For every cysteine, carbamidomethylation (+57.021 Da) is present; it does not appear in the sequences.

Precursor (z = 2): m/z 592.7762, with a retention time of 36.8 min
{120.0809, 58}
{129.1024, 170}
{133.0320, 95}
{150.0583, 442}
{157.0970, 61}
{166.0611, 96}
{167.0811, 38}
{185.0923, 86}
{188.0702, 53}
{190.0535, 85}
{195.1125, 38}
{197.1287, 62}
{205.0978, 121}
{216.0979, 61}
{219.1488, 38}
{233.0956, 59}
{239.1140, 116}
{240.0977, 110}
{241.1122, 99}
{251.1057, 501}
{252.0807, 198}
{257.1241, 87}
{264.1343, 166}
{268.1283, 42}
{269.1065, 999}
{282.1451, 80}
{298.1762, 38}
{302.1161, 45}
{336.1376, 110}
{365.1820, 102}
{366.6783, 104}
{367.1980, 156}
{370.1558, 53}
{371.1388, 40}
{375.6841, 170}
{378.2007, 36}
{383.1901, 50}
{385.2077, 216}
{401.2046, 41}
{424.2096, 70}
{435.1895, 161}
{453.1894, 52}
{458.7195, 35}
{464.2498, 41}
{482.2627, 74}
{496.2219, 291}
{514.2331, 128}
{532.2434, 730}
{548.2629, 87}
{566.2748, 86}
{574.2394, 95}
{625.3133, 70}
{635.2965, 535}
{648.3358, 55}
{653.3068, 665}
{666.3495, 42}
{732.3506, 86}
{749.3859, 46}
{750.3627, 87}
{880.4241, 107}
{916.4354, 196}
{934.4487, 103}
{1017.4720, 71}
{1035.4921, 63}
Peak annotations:
* 150.06 = y1+
* 157.10 = internal-PS-CO
* 167.08 = internal-PS-H2O
* 185.09 = internal-PS
* 195.11 = internal-PP
* 233.10 = y2-H2O+
* 241.11 = a2+
* 251.11 = y2+
* 264.13 = internal-SPP-H2O
* 269.11 = b2+
* 282.15 = internal-SPP
* 298.18 = internal-PSL
* 366.68 = b7-H2O++
* 375.68 = b7++
* 383.19 = internal-PPST
* 385.21 = internal-PSLS
* 424.21 = b8++
* 435.19 = y4+
* 453.19 = b4+
* 458.72 = b9-H2O++
* 482.26 = internal-PSLSP
* 514.23 = y5-H2O+
* 532.24 = y5+
* 548.26 = b5-H2O+
* 566.27 = b5+
* 625.31 = a6+
* 635.30 = b6-H2O+
* 653.31 = b6+
* 750.36 = b7+
* 916.44 = y9+
* 934.45 = b9+
* 1017.47 = b10-H2O+
* 1035.49 = b10+
Peptide candidates:
1. MHPSLSPPSTM, probability 99%
Calculated monoisotopic mass: 1183.5366 Da
Error: +1.1 ppm
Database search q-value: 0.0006
Organism: Homo sapiens
Observed mass: 1183.538 Da
Peptide ends: one end was not made by the enzyme

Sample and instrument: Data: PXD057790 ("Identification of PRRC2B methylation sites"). This sample is of Homo sapiens origin. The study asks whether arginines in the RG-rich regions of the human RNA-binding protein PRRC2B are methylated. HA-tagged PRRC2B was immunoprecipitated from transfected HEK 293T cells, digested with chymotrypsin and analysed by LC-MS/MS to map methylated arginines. Experimental condition: strain: HEK 293T; extract: chymotrypsin digest. The peptides come from proteins digested with chymotrypsin. Instrument = Q Exactive; fragmentation = HCD.